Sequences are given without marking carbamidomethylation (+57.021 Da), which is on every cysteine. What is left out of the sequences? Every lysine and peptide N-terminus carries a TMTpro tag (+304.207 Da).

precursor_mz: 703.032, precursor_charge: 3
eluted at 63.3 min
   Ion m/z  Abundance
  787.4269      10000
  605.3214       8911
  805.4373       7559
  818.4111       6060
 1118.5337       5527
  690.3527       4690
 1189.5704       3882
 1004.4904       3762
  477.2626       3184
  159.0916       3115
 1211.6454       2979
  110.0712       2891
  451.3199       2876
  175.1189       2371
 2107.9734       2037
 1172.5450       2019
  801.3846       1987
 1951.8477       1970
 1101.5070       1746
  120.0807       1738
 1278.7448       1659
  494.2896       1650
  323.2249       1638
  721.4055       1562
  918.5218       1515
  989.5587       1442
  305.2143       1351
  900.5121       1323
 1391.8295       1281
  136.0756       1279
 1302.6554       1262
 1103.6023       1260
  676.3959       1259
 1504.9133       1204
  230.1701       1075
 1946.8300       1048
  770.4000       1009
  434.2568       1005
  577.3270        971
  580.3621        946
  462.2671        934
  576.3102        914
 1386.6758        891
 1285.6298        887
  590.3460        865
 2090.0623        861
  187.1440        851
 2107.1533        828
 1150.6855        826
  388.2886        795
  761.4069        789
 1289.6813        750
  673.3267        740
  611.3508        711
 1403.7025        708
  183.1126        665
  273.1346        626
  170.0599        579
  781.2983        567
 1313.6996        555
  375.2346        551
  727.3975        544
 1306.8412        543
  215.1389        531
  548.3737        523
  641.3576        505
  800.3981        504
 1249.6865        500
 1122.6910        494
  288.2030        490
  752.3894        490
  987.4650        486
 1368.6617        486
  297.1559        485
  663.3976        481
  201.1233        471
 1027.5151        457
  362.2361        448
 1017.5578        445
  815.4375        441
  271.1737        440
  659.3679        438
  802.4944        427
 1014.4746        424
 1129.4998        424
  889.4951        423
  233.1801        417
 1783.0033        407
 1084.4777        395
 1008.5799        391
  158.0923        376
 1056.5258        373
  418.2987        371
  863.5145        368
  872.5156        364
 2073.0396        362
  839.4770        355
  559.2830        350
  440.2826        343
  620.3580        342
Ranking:
#1 GDQVTLANWQNNSSLR (confidence 99%)
Mods: only the fixed ones
Calculated mass: 2106.0779 Da
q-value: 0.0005
Measured neutral mass: 2106.074 Da
Stretches of unproven order: none
Matched peaks: {"158.0923": "y1-NH3", "159.0916": "immonium W", "175.1189": "y1", "183.1126": "int. VT-H2O", "187.1440": "int. TL-CO", "201.1233": "int. VT", "215.1389": "int. TL", "271.1737": "y2-NH3", "288.2030": "y2", "305.2143": "whole tag", "362.2361": "b1", "375.2346": "y3", "462.2671": "y4", "477.2626": "b2", "559.2830": "y5-NH3", "576.3102": "y5", "577.3270": "a3", "605.3214": "b3", "673.3267": "y6-NH3", "690.3527": "y6", "787.4269": "b5-H2O", "800.3981": "y7-H2O", "801.3846": "y7-NH3", "805.4373": "b5", "818.4111": "y7", "900.5121": "b6-H2O", "918.5218": "b6", "987.4650": "y8-NH3", "989.5587": "b7", "1004.4904": "y8", "1101.5070": "y9-NH3", "1103.6023": "b8", "1118.5337": "y9", "1172.5450": "y10-NH3", "1189.5704": "y10", "1285.6298": "y11-NH3", "1289.6813": "b9", "1302.6554": "y11", "1386.6758": "y12-NH3", "1403.7025": "y12"}

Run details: The sample is from Rattus norvegicus. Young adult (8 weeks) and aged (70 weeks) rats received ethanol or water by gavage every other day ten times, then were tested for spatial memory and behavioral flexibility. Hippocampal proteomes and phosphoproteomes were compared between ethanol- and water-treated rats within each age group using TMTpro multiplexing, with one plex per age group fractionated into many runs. Conditions of this sample: material: hippocampus; time: young adult (8 weeks old at start); tmt mix: ethanol gavage and water gavage rats; fraction: 24. Proteins were subjected to digestion with trypsin. Recorded on Q Exactive HF.